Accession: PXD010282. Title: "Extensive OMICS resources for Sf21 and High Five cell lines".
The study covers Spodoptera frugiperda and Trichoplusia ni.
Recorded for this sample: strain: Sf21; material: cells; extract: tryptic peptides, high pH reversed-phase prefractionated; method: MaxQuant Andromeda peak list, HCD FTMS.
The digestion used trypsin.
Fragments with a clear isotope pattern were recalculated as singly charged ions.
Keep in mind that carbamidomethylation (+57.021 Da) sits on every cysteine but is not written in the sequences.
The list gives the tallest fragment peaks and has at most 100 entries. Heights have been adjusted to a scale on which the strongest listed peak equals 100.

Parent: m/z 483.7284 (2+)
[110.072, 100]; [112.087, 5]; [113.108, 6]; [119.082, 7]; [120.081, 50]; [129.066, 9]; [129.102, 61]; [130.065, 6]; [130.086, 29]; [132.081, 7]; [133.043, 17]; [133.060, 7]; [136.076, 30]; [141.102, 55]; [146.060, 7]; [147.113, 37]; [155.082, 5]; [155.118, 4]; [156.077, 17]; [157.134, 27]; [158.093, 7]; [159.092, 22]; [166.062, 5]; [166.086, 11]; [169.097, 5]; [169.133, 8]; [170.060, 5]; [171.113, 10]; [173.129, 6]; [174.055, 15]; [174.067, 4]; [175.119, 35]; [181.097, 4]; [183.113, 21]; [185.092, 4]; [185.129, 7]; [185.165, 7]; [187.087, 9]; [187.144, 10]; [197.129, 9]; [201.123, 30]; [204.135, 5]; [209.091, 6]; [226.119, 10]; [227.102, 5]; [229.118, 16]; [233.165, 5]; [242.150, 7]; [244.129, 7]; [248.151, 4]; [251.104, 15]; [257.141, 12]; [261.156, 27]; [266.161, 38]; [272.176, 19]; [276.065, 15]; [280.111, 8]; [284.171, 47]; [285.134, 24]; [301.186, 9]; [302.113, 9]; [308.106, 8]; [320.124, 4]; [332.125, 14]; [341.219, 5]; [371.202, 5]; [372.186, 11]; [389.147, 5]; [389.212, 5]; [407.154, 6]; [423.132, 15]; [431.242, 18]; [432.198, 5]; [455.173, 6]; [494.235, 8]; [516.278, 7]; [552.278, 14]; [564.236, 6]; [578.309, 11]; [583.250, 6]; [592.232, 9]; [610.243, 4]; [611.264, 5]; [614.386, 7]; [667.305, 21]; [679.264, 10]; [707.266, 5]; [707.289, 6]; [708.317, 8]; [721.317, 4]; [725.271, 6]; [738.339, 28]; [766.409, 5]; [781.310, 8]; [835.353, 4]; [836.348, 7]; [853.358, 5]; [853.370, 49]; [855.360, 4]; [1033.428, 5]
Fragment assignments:
147.113 → y1
284.171 → y2
431.242 → y3
578.309 → y4
738.339 → y5
853.370 → y6
229.118 → b2
389.147 → b3
129.102 → y1-H2O
130.086 → y1-NH3
266.161 → y2-H2O
721.317 → y5-NH3
835.353 → y6-H2O
836.348 → y6-NH3
201.123 → a2
423.132 → DCF internal
455.173 → CFF internal
592.232 → CFFH internal
110.072 → Imm-H
120.081 → Imm-F
133.043 → Imm-C(cam)
Interpretation: IDCFFHK
Estimated probability: 0.99
Monoisotopic mass: 965.4429 Da
Bond coverage: 6 of 6
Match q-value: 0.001
Order not fixed by the main ion series: none